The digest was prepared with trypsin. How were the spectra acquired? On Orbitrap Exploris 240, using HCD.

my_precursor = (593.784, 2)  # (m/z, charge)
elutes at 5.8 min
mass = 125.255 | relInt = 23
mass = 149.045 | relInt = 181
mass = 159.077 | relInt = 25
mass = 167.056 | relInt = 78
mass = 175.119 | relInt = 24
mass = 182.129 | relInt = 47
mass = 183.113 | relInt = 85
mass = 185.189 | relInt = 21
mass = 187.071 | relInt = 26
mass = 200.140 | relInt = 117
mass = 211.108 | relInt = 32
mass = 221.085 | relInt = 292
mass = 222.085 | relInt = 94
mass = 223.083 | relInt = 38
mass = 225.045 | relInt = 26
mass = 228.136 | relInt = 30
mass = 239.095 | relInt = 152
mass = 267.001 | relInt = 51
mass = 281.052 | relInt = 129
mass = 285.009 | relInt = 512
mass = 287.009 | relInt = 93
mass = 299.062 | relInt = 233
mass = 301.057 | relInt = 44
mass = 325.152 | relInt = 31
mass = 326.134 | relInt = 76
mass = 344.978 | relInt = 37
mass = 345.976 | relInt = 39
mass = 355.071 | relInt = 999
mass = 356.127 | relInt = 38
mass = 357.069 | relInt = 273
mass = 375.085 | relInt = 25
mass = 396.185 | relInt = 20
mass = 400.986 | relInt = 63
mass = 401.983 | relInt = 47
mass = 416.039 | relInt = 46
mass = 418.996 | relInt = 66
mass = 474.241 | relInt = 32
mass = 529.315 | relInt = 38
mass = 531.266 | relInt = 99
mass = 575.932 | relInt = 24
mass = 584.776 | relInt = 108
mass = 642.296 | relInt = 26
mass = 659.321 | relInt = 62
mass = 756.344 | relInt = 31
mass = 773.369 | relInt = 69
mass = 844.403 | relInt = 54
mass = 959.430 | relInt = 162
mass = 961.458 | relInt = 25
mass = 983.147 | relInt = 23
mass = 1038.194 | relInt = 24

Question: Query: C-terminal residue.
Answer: Arginine, written R.

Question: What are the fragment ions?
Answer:
* 175.119 = y1 +R
* 474.241 = y4 +GNQ
* 531.266 = y5 +G
* 659.321 = y6 +Q
* 773.369 = y7 +N
* 844.403 = y8 +A
* 959.430 = y9 +D
* 228.136 = b2 +QV
* 642.296 = y6-NH3
* 756.344 = y7-NH3
* 211.108 = b2-NH3
* 325.152 = b3-H2O
* 326.134 = b3-NH3
* 396.185 = b4-H2O
* 200.140 = a2
* 584.776 = p-H2O²⁺

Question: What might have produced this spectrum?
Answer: QVDANQGGNQR [secure]